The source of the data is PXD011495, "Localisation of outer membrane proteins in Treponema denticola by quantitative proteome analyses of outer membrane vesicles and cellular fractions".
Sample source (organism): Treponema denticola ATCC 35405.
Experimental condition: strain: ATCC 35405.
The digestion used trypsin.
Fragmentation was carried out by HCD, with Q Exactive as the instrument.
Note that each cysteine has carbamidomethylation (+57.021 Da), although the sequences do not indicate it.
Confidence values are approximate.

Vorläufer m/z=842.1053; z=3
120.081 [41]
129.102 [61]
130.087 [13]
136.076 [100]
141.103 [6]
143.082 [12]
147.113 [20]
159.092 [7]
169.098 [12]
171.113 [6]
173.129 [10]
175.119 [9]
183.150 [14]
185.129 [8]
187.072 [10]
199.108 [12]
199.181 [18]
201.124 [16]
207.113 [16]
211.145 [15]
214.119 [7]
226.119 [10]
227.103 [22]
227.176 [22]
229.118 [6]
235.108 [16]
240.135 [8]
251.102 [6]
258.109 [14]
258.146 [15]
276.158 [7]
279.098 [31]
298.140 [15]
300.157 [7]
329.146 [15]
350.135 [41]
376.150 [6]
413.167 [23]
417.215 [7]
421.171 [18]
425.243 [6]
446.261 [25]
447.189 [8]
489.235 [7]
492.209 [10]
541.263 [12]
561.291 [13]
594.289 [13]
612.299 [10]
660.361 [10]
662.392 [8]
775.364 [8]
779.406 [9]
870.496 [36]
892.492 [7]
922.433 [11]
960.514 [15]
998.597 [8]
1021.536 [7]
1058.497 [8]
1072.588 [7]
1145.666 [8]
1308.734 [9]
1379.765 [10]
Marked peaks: 147.113 y1 +K | 276.158 y2 +E | 446.261 y4 +GL | 561.291 y5 +D | 660.361 y6 +V | 870.496 y8 +PI | 998.597 y9 +K | 1145.666 y10 +F | 1308.734 y11 +Y | 1379.765 y12 +A | 960.514 y17(2+) | 143.082 b2 +AA | 421.171 b4 +YD | 492.209 b5 +A | 129.102 y1-18 | 130.087 y1-17 | 258.146 y2-18 | 298.140 PEA internal | 300.157 DAL internal | 350.135 AYD internal | 413.167 PEAD internal | 425.243 PIVD internal | 541.263 PEADK internal | 612.299 PEADKA internal | 120.081 F immonium | 136.076 Y immonium
Leading candidate: AAYDALPEADKAYFKPIVDGLEK (99%)
Molecular formula: C117H178N26O36; Theoretical neutral mass: 2523.2897 Da; Precursor error: +1.7 ppm; Matched intensity: 56%; Backbone bonds with an ion: 14 of 22; Precursor neutral mass: 2523.294 Da; Order not fixed by the main ion series: Y3-D4, P7-K11, P16-I17, G20-L21